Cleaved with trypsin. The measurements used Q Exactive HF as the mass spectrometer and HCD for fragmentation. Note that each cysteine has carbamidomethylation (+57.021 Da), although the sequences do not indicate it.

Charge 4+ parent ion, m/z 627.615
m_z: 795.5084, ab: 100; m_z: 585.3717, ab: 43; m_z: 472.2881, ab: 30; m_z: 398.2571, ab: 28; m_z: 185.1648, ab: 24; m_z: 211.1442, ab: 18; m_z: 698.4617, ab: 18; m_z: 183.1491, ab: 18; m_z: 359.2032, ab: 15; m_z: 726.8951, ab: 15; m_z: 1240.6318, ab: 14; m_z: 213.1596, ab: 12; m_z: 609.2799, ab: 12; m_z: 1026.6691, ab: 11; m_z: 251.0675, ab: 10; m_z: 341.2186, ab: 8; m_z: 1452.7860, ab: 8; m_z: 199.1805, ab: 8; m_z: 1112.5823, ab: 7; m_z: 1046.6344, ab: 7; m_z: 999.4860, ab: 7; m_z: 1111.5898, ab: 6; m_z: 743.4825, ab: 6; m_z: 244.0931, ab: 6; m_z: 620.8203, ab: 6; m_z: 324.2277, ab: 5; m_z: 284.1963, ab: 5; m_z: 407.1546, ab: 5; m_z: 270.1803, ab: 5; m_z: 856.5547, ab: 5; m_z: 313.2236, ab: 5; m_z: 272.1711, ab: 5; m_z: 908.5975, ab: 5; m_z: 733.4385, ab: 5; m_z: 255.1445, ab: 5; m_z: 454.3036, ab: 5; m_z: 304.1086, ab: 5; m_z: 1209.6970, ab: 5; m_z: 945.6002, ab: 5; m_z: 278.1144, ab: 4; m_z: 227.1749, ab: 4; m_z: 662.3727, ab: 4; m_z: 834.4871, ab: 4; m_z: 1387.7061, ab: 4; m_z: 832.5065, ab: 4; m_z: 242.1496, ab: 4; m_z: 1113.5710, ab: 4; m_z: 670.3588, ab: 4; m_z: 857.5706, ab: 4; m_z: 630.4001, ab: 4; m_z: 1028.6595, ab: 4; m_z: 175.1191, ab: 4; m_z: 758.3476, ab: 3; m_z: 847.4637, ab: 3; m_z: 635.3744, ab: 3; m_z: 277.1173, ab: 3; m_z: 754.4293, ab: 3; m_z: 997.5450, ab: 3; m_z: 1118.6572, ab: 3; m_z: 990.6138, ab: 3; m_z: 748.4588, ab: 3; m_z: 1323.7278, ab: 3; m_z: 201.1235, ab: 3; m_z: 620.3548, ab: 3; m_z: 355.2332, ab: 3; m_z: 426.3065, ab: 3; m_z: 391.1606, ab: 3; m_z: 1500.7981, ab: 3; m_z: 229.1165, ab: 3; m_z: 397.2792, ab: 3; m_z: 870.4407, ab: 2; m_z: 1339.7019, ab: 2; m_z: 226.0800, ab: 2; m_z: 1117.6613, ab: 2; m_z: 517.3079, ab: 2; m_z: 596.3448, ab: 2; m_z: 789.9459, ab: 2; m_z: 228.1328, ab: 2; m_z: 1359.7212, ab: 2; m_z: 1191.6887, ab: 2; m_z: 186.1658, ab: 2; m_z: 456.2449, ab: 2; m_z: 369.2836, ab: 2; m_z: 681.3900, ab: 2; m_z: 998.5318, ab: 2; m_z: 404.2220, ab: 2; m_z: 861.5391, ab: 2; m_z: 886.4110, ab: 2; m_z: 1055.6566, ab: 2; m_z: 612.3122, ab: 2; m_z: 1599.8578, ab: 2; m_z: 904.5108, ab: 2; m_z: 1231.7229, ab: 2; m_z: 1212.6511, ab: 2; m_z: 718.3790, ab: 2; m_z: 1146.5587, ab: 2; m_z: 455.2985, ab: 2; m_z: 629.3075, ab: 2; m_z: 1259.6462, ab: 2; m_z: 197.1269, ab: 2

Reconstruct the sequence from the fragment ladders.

With a charge of 4+, the precursor at m/z 627.615 amounts to 2506.431 Da as a neutral molecule.

In the y series, reading runs from the C-terminus and begins at water plus a proton (19.018):
y1 175.1191: +156.1013 = R
y2 272.1711: +97.0520 = P
y3 359.2032: +87.0321 = S
y4 472.2881: +113.0849 = L/I
y5 585.3717: +113.0836 = L/I
y6 698.4617: +113.0900 = L/I
y7 795.5084: +97.0467 = P
y8 908.5975: +113.0891 = L/I
y9 1055.6566: +147.0591 = F
Difference between MH+ and the last y ion: 1451.78 = residues not identified by this step

b ions in order from the N-terminus, measured from a proton (1.007):
b2 213.1596: +212.1523 = a gap that may be L/I + V (this step gives no order)
b3 270.1803: +57.0207 = G
b4 341.2186: +71.0383 = A
b5 454.3036: +113.0850 = L/I
b(n) 832.5065: +378.2029 = residues not identified by this step
b(n) 945.6002: +113.0937 = L/I
b(n) 1046.6344: +101.0342 = T
b(n) 1209.6970: +163.0626 = Y
b(n) 1323.7278: +114.0308 = N
b(n) 1452.7860: +129.0582 = E
b(n) 1599.8578: +147.0718 = F

Putting the steps together: <212.1523>GAL<378.2029>LTYNEFLPLLLSPR. This is not a full sequence. L is written for L/I.

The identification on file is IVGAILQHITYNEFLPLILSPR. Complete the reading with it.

The gap of 212.1523 is IV, calculated 212.152.
The gap of 378.2029 is LQH, calculated 378.202.
Calculated mass 2506.431 Da; observed 2506.431 Da.

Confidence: 99%
Peak identities: 175.1191 = y1, 272.1711 = y2, 359.2032 = y3, 472.2881 = y4, 585.3717 = y5, 698.4617 = y6, 795.5084 = y7, 398.2571 = y7(2+), 908.5975 = y8, 1055.6566 = y9, 213.1596 = b2, 270.1803 = b3, 341.2186 = b4, 454.3036 = b5, 832.5065 = b8, 945.6002 = b9, 1046.6344 = b10, 1209.6970 = b11, 1323.7278 = b12, 662.3727 = b12(2+), 1452.7860 = b13, 726.8951 = b13(2+), 1599.8578 = b14, 255.1445 = y2-NH3, 228.1328 = y4-NH3(2+), 1191.6887 = b11-H2O, 596.3448 = b11-H2O(2+), 718.3790 = b13-NH3(2+), 185.1648 = a2, 313.2236 = a4, 426.3065 = a5, 183.1491 = int. LP-CO, 199.1805 = int. IL-CO, 201.1235 = int. LS, 211.1442 = int. LP, 226.0800 = int. NE-H2O, 227.1749 = int. IL, 244.0931 = int. NE, 277.1173 = int. EF, 278.1144 = int. YN, 324.2277 = int. LPL, 355.2332 = int. ILQ, 391.1606 = int. NEF, 407.1546 = int. YNE, 186.1658 = a2 13C
Another precursor seems to contribute: LAGVDLEIDAFELQQILSTATKK, charge 4, m/z 626.60; its peaks: 242.1496 = b3, 456.2449 = b5, 635.3744 = y6, 748.4588 = y7, 861.5391 = y8, 1117.6613 = y10